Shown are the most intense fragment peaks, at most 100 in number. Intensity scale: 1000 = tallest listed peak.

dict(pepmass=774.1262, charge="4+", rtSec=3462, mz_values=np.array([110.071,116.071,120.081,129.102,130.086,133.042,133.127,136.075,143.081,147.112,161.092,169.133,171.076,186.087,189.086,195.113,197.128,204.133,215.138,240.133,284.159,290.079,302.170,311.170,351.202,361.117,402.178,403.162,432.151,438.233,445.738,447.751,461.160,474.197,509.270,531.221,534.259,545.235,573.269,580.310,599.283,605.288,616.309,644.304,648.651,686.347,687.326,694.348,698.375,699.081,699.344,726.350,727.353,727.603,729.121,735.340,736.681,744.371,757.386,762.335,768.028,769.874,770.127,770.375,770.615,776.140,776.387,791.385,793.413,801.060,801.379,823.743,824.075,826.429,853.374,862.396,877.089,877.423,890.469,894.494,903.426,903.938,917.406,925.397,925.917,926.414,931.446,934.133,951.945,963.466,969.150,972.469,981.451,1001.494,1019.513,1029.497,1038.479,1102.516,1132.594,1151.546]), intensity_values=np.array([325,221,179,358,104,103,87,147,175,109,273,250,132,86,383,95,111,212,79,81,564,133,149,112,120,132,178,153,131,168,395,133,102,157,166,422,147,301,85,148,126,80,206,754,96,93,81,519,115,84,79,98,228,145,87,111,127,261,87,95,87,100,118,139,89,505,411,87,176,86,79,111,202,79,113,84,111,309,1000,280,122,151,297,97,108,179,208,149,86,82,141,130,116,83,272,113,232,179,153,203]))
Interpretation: STLYC(+57.02)HYLLHC(+57.02)QEQKLEPVNAASFGK
Certainty: confident
Next best: n/a
Modified residues: carbamidomethylation on C5 and carbamidomethylation on C11
Calculated monoisotopic mass: 3092.4848 Da
Precursor error: -2.9 ppm
From protein: MHC class II regulatory factor RFX1 (RFX1, P22670)
Residues: 457-482
Species: Homo sapiens
Observed mass: 3092.476 Da
Matched peaks: y9 (890.47), b3-H2O (284.16), y7 (694.35), y8-NH3 (776.39), y9²⁺ (445.74), b2 (189.09), y1-H2O (129.10), imm(H) (110.07), y22³⁺ 13C (877.42), b14²⁺ (917.41), a2 (161.09), y10 (1019.51), PV-CO internal (169.13), y2 (204.13), y23³⁺ (931.45), b9 (1151.55), y21³⁺ 13C (824.08), imm(F) (120.08), b17²⁺ (1102.52), y8 (793.41), AA internal (143.08), y4 (438.23), y5 (509.27), y11 (1132.59), b3 (302.17), y6 (580.31), imm(Y) (136.08), prec-NH3⁴⁺ 13C2 (770.38), b2-H2O (171.08), y3 (351.20), prec-NH3⁴⁺ 13C (770.13), b15²⁺ (981.45), b13²⁺ (853.37), PVN internal (311.17), y22³⁺ (877.09), PV internal (197.13), y21³⁺ (823.74), b17³⁺ (735.34), y1 (147.11), y1-NH3 (130.09), imm(C(cam)) (133.04), YC(+57.02)H internal (461.16), prec-NH3⁴⁺ (769.87), NA internal (186.09), y10-H2O (1001.49), y17-NH3²⁺ (963.47), TL internal (215.14)

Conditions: Organism(s): Homo sapiens. Experimental condition: extract: whole proteome; method: triplex SILAC (light/medium/heavy), basic reversed-phase fractionation, Q Exactive; silac mix: light lenalidomide 1 uM, medium lenalidomide 10 uM, heavy DMSO; fraction: 16. The proteins had been digested by trypsin. The fragments were produced by HCD.